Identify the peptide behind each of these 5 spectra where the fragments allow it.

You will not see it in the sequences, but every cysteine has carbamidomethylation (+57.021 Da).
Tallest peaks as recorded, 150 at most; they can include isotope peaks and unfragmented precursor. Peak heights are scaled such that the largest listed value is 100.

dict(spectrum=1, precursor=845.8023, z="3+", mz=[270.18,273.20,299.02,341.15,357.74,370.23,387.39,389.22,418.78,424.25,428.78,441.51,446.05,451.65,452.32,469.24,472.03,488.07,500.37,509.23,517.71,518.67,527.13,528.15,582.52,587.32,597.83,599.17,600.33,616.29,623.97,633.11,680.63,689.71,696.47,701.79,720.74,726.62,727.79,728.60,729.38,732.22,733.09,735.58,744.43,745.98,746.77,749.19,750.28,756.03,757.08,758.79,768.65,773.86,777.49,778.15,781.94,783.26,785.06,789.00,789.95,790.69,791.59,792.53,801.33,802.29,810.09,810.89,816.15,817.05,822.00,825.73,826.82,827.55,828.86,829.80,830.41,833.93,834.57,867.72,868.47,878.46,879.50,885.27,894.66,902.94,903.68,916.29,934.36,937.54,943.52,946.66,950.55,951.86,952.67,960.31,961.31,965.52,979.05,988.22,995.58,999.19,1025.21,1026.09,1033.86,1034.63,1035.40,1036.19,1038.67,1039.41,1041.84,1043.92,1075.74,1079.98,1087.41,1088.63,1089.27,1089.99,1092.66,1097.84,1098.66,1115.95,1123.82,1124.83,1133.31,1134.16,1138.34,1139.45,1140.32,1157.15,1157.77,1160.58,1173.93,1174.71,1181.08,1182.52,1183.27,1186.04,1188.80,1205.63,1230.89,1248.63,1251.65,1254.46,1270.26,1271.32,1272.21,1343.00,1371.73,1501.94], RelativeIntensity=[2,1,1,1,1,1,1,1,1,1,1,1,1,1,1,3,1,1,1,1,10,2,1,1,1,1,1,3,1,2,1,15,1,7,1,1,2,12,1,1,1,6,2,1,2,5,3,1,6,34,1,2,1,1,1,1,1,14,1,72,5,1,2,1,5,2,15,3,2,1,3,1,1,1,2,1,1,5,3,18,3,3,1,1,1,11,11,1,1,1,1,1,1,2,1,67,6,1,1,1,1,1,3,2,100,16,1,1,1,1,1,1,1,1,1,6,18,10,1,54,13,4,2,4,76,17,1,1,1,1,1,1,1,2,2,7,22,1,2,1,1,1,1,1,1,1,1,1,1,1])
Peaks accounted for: nothing assigned
Putative peptide: unidentified

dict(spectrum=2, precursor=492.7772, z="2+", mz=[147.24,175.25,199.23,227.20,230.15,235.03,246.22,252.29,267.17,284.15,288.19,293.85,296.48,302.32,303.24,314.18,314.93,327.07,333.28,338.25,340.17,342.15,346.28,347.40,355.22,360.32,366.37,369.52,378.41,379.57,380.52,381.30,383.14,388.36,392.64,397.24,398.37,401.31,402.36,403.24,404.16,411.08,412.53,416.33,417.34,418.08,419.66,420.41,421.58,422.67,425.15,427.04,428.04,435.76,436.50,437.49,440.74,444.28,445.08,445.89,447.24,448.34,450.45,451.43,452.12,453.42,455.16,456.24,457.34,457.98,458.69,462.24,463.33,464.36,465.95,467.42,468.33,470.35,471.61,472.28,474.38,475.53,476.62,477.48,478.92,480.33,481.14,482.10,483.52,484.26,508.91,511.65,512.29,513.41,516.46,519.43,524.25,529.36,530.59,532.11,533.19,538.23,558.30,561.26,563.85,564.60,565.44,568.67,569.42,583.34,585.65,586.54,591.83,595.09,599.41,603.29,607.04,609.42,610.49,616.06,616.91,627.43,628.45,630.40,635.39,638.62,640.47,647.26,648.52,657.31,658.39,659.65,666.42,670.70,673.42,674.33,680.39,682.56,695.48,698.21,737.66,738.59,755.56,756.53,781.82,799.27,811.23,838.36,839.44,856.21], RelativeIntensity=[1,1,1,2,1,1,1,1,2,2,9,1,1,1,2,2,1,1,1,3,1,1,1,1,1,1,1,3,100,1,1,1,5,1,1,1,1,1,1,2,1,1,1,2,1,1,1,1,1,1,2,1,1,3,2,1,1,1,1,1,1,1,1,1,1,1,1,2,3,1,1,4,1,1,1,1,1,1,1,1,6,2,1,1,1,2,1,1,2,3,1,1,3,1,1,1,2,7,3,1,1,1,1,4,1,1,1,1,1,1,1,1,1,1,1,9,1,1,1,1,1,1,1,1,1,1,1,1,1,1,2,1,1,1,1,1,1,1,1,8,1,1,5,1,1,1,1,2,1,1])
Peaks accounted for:
| m/z | ion |
|---|---|
| 303.24 | y_2 |
| 378.41 | y_6 2+ |
| 416.33 | y_3 |
| 417.34 | y_3 iso1 |
| 435.76 | y_7 2+ |
| 456.24 | b_5 |
| 512.29 | y_4-NH3 |
| 513.41 | y_4-NH3 iso1 |
| 529.36 | y_4 |
| 658.39 | y_5 |
| 755.56 | y_6 |
| 756.53 | y_6 iso1 |
| 838.36 | b_8 |
| 839.44 | b_8 iso1 |
Putative peptide: GGDPELIRK 98%
Calculated monoisotopic mass: 983.5400 Da
Residues the ladder does not order: none

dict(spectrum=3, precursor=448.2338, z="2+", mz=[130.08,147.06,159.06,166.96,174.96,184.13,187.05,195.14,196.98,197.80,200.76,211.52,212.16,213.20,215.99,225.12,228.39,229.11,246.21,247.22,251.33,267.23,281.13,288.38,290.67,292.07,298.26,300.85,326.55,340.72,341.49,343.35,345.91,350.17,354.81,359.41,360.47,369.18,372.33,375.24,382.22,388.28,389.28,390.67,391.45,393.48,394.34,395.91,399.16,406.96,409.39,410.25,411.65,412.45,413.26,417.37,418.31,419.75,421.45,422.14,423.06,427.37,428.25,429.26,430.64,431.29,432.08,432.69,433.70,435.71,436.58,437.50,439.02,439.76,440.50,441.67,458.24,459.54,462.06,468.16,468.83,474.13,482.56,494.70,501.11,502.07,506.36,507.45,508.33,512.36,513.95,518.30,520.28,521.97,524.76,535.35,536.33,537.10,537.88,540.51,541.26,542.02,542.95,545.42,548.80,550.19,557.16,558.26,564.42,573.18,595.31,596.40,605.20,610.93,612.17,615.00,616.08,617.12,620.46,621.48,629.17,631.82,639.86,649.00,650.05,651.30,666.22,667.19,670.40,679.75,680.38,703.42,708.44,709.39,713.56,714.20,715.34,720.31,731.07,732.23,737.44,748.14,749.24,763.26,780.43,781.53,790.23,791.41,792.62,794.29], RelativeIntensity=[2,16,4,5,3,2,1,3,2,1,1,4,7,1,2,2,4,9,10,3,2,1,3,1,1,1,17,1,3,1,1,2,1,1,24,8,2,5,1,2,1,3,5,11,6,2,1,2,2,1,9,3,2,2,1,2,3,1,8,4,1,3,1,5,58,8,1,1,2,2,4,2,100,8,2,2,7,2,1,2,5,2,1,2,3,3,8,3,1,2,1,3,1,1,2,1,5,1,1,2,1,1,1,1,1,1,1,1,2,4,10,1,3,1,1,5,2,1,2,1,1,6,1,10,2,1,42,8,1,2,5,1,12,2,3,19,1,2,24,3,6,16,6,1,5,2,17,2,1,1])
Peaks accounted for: nothing assigned
Putative peptide: unknown

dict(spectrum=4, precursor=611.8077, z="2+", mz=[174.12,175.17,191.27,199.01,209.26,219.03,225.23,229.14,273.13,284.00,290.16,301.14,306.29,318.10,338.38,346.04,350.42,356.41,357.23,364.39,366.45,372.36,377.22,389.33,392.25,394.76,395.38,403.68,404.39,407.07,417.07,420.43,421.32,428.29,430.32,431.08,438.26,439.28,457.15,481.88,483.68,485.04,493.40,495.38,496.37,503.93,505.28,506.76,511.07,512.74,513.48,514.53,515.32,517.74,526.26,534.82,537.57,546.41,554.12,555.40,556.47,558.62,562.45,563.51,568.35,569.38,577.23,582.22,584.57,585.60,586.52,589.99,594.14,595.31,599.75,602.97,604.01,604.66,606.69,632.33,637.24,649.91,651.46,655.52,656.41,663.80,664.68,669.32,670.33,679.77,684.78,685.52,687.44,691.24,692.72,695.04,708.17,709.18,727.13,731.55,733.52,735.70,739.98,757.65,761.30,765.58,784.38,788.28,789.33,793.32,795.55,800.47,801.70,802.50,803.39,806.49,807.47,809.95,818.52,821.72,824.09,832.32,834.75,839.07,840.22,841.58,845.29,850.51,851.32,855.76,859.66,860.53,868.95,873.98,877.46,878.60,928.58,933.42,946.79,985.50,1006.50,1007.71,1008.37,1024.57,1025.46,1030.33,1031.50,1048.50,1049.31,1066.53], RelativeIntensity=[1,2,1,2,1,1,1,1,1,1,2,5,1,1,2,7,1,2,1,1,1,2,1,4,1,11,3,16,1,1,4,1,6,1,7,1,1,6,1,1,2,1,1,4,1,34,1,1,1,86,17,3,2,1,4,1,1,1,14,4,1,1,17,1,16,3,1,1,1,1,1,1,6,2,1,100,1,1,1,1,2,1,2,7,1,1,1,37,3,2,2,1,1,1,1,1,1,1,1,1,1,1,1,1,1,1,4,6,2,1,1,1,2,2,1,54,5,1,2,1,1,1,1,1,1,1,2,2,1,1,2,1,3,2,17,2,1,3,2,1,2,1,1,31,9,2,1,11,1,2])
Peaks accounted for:
| m/z | ion |
|---|---|
| 175.17 | y_1 |
| 290.16 | y_2 |
| 389.33 | a_4 |
| 394.76 | y_6-H2O 2+ |
| 403.68 | y_6 2+ |
| 421.32 | y_3 |
| 439.28 | y_7 2+ |
| 503.93 | y_8-H2O 2+ |
| 512.74 | y_8 2+ |
| 562.45 | y_9 2+ |
| 568.35 | y_4 |
| 569.38 | y_4 iso1 |
| 602.97 | precursor-H2O 2+ |
| 655.52 | b_6 |
| 656.41 | b_6 iso1 |
| 669.32 | y_5 |
| 670.33 | y_5 iso1 |
| 784.38 | b_7-H2O |
| 788.28 | y_6-H2O |
| 789.33 | y_6-H2O iso1 |
| 806.49 | y_6 |
| 807.47 | y_6 iso1 |
| 877.46 | y_7 |
| 878.60 | y_7 iso1 |
| 933.42 | b_8 |
| 1024.57 | y_8 |
| 1025.46 | y_8 iso1 |
| 1048.50 | b_9 |
| 1049.31 | b_9 iso1 |
Putative peptide: VVFAHTFMDR 98%
Calculated monoisotopic mass: 1221.5965 Da
Residues the ladder does not order: none

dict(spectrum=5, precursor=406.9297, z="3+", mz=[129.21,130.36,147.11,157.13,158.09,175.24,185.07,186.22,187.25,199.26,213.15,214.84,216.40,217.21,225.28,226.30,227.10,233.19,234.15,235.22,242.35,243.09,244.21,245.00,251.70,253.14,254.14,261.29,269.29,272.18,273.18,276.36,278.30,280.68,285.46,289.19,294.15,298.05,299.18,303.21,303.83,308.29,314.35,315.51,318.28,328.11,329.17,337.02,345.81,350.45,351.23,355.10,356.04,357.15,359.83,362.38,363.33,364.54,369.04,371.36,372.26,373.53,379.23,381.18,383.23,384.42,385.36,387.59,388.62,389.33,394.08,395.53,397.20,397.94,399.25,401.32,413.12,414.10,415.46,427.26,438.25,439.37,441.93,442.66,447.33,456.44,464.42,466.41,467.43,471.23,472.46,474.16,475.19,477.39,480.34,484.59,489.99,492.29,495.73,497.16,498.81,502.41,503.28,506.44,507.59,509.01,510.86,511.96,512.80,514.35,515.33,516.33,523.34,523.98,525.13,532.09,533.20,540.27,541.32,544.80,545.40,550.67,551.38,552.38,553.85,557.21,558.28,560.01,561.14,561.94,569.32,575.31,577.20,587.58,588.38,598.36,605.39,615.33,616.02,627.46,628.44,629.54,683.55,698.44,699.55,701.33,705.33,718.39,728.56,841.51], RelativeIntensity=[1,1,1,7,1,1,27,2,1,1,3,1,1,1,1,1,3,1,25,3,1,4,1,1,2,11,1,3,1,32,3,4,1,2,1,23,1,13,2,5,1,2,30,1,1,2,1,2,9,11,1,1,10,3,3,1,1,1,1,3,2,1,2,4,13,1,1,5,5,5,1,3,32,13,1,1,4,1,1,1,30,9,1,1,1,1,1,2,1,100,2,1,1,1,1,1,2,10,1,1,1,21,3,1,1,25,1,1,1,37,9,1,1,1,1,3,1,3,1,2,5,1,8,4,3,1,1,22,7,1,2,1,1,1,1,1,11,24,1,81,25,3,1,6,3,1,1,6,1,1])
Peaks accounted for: nothing assigned
Putative peptide: no reliable match

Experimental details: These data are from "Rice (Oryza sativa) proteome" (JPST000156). Source species: Oryza sativa. Protease used: trypsin. Data were collected on LTQ Orbitrap. MS2 resolution: low (0.5 m/z tolerance).